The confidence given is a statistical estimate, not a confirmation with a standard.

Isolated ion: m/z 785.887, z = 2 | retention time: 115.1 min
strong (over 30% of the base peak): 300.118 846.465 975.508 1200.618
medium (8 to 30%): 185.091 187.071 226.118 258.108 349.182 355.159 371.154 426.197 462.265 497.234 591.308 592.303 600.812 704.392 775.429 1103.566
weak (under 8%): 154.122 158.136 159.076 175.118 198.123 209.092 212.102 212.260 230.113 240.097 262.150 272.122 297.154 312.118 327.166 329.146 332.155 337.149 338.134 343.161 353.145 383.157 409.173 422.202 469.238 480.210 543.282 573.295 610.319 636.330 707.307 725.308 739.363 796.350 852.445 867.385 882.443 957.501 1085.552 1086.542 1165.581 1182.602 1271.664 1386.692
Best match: [+42.0106]-AADAPQEAALEISSR, 99%
Modified residues: acetylation on the N-terminus; Chemical formula: C65H107N19O26; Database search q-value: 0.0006; Species: Chlamydomonas reinhardtii; Observed mass: 1569.759 Da
Peak identities:
| m/z | ion |
|---|---|
| 159.08 | int(AD-CO) |
| 175.12 | y1 |
| 185.09 | b2 |
| 187.07 | int(AD) |
| 198.12 | int(PQ-CO) |
| 226.12 | int(PQ) |
| 230.11 | int(QE-CO) |
| 240.10 | int(QE-H2O) |
| 258.11 | int(QE) |
| 262.15 | y2 |
| 272.12 | a3 |
| 297.15 | int(APQ) |
| 300.12 | b3 |
| 329.15 | int(QEA) |
| 332.16 | y3-NH3 |
| 337.15 | int(PQE-H2O) |
| 343.16 | a4 |
| 349.18 | y3 |
| 353.15 | b4-H2O |
| 355.16 | int(PQE) |
| 371.15 | b4 |
| 426.20 | int(APQE) |
| 462.27 | y4 |
| 497.23 | int(PQEAA) |
| 543.28 | y10-H2O^2+ |
| 573.30 | y5-H2O |
| 591.31 | y5 |
| 592.30 | y11-NH3^2+ |
| 600.81 | y11^2+ |
| 610.32 | int(PQEAAL) |
| 636.33 | y12^2+ |
| 704.39 | y6 |
| 725.31 | b7 |
| 775.43 | y7 |
| 796.35 | b8 |
| 846.47 | y8 |
| 867.39 | b9 |
| 957.50 | y9-H2O |
| 975.51 | y9 |
| 1085.55 | y10-H2O |
| 1086.54 | y10-NH3 |
| 1103.57 | y10 |
| 1182.60 | y11-H2O |
| 1200.62 | y11 |
| 1271.66 | y12 |
| 1386.69 | y13 |

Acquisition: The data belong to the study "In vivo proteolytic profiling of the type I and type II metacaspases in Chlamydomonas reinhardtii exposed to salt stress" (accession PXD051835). The sample was prepared from Chlamydomonas reinhardtii. Sample conditions: material: cells; extract: N-terminal peptides enriched by strong cation exchange; mix: wild type (light label) and metacaspase mutant (heavy label). Proteolysis: trypsin. The instrument was Q Exactive HF, and the fragmentation method was HCD.